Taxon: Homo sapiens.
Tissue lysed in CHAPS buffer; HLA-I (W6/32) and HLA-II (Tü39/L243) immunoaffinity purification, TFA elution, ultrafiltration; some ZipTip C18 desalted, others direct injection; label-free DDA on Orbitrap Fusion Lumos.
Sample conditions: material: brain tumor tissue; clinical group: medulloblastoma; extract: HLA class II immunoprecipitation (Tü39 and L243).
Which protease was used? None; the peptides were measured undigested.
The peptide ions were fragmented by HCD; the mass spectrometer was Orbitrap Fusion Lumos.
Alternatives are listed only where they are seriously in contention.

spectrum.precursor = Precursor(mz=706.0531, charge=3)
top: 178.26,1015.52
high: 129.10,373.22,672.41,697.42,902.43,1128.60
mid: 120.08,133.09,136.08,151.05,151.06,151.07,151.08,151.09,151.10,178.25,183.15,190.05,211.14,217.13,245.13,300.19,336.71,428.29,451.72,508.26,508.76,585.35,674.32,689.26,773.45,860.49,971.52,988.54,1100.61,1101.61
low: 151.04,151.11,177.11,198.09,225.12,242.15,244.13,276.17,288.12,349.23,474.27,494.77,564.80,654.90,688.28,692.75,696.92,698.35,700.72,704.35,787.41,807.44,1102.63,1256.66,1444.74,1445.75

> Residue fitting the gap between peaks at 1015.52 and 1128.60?
Here the gap is 113.08, a match for leucine or isoleucine (L/I) with its residue mass of 113.08.

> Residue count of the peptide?
Its length is 19 residues.

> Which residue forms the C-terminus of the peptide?
A, alanine.

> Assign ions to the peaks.
imm. F 120.08
internal-PL-CO 183.15
internal-PL 211.14
internal-PF-CO 217.13
internal-IQ 242.15
internal-PF 245.13
internal-FK 276.17
y3 300.19
y6 2+ 336.71
internal-PFK 373.22
y4 428.29
b8 2+ 451.72
internal-TPFK 474.27
b9 2+ 508.26
b9 2+ M+1 508.76
b10 2+ 564.80
y6 672.41
b6 674.32
y7 773.45
b7 787.41
y8 860.49
b8 902.43
y9-NH3 971.52
y9 988.54
b9 1015.52
a10 1100.61
a10 M+1 1101.61
b10 1128.60
b11 1256.66
b13 1444.74
b13 M+1 1445.75

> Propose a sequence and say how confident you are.
FSRPADLDLIQSTPFKPLA
ID confidence: 99%

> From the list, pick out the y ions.
y3, y4, y6, y7, y8 and y9.

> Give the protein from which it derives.
Mitochondrial fission factor (MFF, Q9GZY8), residues 94 to 112.

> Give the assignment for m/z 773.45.
That's y7 at m/z 773.45, in other words the last 7 residues (TPFKPLA), charge 1+.